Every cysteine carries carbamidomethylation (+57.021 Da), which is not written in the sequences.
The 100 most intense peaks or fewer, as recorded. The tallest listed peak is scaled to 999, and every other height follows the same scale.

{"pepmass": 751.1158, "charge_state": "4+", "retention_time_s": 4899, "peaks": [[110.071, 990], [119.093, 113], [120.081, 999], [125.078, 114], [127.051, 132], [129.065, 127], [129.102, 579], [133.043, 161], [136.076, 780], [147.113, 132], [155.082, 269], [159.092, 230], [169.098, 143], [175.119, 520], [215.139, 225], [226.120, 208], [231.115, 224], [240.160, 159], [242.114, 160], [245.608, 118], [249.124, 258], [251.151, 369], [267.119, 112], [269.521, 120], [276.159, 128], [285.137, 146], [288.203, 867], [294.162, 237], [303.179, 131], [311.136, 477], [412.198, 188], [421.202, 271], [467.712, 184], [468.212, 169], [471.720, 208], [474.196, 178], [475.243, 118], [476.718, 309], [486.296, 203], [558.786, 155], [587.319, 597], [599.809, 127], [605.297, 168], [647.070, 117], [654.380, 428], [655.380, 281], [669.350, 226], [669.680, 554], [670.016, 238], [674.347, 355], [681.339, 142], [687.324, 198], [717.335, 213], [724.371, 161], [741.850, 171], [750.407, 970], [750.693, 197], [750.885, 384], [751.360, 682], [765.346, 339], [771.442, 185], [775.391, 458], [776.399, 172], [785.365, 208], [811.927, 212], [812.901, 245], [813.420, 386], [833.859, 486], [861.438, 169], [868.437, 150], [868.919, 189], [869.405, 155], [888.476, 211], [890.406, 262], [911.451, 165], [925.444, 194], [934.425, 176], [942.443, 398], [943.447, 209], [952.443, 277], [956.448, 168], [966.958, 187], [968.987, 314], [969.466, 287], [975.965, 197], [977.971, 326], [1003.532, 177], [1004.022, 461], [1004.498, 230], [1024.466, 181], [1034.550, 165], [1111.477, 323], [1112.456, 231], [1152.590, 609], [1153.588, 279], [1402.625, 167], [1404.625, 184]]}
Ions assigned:
immonium H: 110.071
immonium F: 120.081
immonium Y: 136.076
y1: 175.119
b2: 251.151
y2: 288.203
y5^2: 294.162
b8-18^2: 467.712
b8-18^2 isotope: 468.212
b8^2: 476.718
y5: 587.319
y6: 674.347
y7: 775.391
y7 isotope: 776.399
y8: 888.476
b16^2: 925.444
b8-18: 934.425
b8: 952.443
b17-18^2: 966.958
y17^2: 968.987
b17^2: 975.965
y10: 1152.590
y10 isotope: 1153.588
ID: IHFHSDSQISDQGFHITYLTSPSDLR, fairly high, 90%
Modifications: none
Formula: C133H197N37O43
Theoretical neutral mass: 3000.4366 Da
Error: -0.8 ppm
From protein: Cubilin (CUBN, O60494)
Location: 682-707
Measured neutral mass: 3000.434 Da
Order not fixed by the main ion series: I1-H2, F3-Q8, S10-I16, P22-D24

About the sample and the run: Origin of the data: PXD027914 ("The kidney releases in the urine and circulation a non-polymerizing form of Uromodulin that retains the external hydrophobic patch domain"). The sample was taken from Homo sapiens. Experimental condition: material: urine; method: Orbitrap Exploris 480, FAIMS 3 compensation voltages, 180 min gradient. Proteolytic enzyme: trypsin. These are HCD spectra.